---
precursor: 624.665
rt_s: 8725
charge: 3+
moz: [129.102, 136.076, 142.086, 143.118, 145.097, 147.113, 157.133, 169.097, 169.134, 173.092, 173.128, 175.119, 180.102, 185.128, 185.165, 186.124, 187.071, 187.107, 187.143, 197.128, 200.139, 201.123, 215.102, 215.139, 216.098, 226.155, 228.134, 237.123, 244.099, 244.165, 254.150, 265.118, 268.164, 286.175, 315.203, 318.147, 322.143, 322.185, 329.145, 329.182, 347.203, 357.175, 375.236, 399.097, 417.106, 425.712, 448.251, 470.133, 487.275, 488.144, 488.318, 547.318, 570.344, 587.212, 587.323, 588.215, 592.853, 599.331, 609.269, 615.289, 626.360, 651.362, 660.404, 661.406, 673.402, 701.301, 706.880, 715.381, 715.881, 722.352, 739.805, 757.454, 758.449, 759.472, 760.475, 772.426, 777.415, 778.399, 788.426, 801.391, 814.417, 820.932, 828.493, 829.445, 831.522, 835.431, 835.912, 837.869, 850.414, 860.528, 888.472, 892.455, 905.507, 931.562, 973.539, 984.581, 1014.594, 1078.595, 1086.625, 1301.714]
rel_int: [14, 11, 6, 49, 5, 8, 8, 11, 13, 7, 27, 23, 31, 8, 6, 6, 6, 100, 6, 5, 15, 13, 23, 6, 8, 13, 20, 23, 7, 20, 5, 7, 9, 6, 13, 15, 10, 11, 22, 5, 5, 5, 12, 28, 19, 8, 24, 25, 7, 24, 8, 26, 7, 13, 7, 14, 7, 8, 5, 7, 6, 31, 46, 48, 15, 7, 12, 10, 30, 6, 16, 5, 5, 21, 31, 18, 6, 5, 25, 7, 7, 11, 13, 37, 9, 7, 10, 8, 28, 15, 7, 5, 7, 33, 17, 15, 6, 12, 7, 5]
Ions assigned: 175.119 [y1] | 375.236 [y3] | 488.318 [y4] | 673.402 [y6] | 788.426 [y7] | 973.539 [y8] | 487.275 [y8++] | 1086.625 [y9] | 1301.714 [y11] | 651.362 [y11++] | 715.881 [y12++] | 772.426 [y13++] | 829.445 [y14++] | 215.102 [b2] | 329.145 [b3] | 599.331 [y10-NH3++] | 706.880 [y12-H2O++] | 820.932 [y14-NH3++] | 187.107 [a2] | 329.182 [internal-SQL] | 357.175 [internal-NLE]
Top hit: DVNLESQLK(cam)DGQITVR
How sure: probable
Other possibilities: none
Modified residues: carbamidomethylation on K9
Theoretical neutral mass: 1870.9749 Da
Cleavages seen: 11 of 15
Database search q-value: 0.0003
Residues whose order the peaks leave open: D1-V2, S6-Q7, G11-Q12, T14-V15

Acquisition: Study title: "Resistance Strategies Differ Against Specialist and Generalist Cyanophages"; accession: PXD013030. Experimental condition: organism: Synechococcus; treatment: cyanophage infection. The digestion used trypsin. Fragmentation by HCD; spectra measured on Q Exactive.